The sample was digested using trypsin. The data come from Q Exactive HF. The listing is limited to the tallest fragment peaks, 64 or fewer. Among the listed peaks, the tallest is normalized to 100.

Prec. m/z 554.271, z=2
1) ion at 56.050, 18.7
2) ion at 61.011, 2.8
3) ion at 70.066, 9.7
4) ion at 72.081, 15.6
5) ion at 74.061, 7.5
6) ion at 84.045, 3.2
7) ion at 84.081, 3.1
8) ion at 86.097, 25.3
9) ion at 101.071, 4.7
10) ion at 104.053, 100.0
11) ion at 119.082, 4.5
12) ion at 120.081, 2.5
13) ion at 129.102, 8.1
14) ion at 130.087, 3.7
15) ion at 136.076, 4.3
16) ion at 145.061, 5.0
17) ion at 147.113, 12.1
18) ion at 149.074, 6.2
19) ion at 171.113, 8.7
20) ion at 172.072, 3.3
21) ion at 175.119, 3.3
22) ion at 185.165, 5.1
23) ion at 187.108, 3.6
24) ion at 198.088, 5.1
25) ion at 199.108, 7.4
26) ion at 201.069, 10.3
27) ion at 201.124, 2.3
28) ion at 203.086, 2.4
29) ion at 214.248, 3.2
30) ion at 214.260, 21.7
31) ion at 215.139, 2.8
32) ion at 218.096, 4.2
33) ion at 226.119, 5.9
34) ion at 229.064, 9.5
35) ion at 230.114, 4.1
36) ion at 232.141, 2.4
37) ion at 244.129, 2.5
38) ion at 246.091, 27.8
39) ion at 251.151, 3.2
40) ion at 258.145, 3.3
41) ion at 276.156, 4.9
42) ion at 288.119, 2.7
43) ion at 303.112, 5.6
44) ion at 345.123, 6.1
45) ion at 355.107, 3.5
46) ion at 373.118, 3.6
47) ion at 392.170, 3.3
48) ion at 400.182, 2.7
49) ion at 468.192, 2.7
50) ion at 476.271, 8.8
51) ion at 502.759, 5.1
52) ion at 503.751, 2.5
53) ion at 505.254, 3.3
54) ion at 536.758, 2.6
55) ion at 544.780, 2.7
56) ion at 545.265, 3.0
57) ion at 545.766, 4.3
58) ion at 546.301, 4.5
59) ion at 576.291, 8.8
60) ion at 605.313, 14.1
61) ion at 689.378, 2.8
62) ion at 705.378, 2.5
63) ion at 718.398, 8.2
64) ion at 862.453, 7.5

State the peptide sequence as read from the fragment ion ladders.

The neutral mass of the precursor (m/z 554.271, 2+) is 1106.527 Da.

Here is the y series, read from the C-terminus and starting from water plus a proton (19.018):
y1 147.113: +128.095 = K
y2 276.156: +129.043 = E
y4 476.271: +200.115 = a gap that may be L/I + S, or T + V (this step gives no order)
y5 605.313: +129.042 = E
y6 718.398: +113.085 = L/I
y8 862.453: +144.055 = a gap that may be G + S (this step gives no order)
From the end of the y ladder to the whole peptide (MH+): 245.08 = a gap that may be M + N (this step gives no order)

b ladder, starting at 1.007 for a proton, read from the N-terminus:
b2 246.091: +245.084 = a gap that may be M + N (this step gives no order)
b3 303.112: +57.021 = G

Between the cleavages of b 303.112 and y 718.398, by the precursor mass: 87.03 = S

From these steps alone: [245.084 Da]GSLE[200.115 Da]EK. L is written for L/I.

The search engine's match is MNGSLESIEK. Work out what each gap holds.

245.084 Da is MN, whose residues add up to 245.083.
200.115 Da is SI, whose residues add up to 200.116.
The peptide's calculated mass is 1106.528 Da.

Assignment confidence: very high
Peak annotations: Imm-E-H2O at 84.045, Imm-K-NH3 at 84.081, Imm-L/I at 86.097, Imm-M at 104.053, y1-H2O at 129.102, y1-NH3 at 130.087, int(GS) at 145.061, y1 at 147.113, int(NG) at 172.072, int(SL) at 201.124, a2 at 218.096, b2-NH3 at 229.064, b2 at 246.091, y2-H2O at 258.145, y2 at 276.156, b3 at 303.112, b4-NH3 at 373.118, y4 at 476.271, p-H2O 2+ at 545.265, y5 at 605.313, y6 at 718.398, y8 at 862.453